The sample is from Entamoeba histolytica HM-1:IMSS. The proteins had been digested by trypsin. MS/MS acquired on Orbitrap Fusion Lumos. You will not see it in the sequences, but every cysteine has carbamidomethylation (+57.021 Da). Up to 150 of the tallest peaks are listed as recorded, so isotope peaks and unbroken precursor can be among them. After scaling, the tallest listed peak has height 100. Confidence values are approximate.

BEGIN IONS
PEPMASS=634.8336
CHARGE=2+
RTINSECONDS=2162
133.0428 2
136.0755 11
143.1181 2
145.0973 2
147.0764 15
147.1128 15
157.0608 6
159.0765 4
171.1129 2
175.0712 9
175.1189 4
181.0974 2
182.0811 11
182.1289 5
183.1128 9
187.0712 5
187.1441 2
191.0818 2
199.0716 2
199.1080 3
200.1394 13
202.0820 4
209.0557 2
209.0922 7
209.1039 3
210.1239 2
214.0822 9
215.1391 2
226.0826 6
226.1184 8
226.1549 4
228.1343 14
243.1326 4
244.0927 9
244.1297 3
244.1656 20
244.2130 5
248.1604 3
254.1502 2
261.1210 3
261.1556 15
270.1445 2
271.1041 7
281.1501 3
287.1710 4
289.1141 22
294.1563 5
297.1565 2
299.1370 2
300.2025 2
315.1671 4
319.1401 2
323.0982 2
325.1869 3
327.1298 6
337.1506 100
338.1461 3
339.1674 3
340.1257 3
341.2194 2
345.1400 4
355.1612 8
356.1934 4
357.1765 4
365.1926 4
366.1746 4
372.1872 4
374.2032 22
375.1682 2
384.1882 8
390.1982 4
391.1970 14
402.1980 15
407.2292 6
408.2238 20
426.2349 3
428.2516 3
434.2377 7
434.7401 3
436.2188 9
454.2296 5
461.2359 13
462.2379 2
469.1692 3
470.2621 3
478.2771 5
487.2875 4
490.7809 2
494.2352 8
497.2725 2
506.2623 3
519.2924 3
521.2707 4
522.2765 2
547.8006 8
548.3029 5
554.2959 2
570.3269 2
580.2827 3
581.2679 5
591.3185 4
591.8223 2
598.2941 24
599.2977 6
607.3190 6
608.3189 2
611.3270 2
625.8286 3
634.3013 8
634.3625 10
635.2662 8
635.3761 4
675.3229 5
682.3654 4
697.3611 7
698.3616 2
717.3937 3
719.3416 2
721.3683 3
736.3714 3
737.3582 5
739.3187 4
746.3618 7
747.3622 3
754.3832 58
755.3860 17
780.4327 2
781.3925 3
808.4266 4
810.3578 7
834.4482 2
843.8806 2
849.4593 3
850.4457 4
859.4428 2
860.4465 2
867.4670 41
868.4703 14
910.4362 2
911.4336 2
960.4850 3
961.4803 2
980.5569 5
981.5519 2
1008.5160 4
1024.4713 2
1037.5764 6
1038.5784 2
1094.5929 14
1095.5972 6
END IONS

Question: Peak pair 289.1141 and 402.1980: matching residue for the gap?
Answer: The spacing comes out at 113.0839. That corresponds to leucine or isoleucine (L/I), residue mass 113.0841.

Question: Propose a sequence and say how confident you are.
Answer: SSGGLLGVHAENK
Confidence: near certain

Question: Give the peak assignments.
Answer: y7 at 754.3832 | y8 at 867.4670 | y5 at 598.2941 | a5 at 374.2032 | b4 at 289.1141 | y7 M+1 at 755.3860 | b5 at 402.1980 | y1 at 147.1128 | y2 at 261.1556 | a2 at 147.0764 | int GGL at 228.1343 | y8 M+1 at 868.4703 | y11 at 1094.5929 | y4 at 461.2359 | b3-H2O at 214.0822 | b2 at 175.0712 | b5-H2O at 384.1882 | y11 2+ at 547.8006 | y6 at 697.3611 | y8 2+ at 434.2377 | b4-H2O at 271.1041 | b2-H2O at 157.0608 | y5 M+1 at 599.2977 | y10 at 1037.5764 | y11 M+1 at 1095.5972 | y9 at 980.5569 | y11 2+ M+1 at 548.3029 | y7-NH3 at 737.3582 | y5-NH3 at 581.2679 | int GVH at 294.1563 | y3 at 390.1982 | int SGGL at 315.1671 | int SGG at 202.0820 | y3-H2O at 372.1872 | y8-NH3 at 850.4457 | y12 2+ at 591.3185 | int GVHA at 365.1926 | b11 at 1008.5160 | b9 at 808.4266 | y2-NH3 at 244.1297 | y5-H2O at 580.2827 | a4 at 261.1210 | y10 2+ at 519.2924 | y8-H2O at 849.4593 | int HA at 209.1039 | prec-H2O 2+ at 625.8286 | int HAE at 338.1461 | y7-H2O at 736.3714 | y8 2+ M+1 at 434.7401 | b6-H2O at 497.2725 | y10 M+1 at 1038.5784 | int GL-CO at 143.1181 | y9 M+1 at 981.5519 | b7-H2O at 554.2959 | a9 at 780.4327 | int GL at 171.1129 | y6 M+1 at 698.3616 | y9 2+ at 490.7809 | y12 2+ M+1 at 591.8223 | y4 M+1 at 462.2379 | int GGLL at 341.2194
Probable co-eluting peptide: ENNEM[Oxidation]INYPK (2+, m/z 634.29): b2 at 244.0927 | y2 at 244.1656 | y3 at 407.2292 | y4 at 521.2707 | y6 at 781.3925 | y7 at 910.4362 | y8 at 1024.4713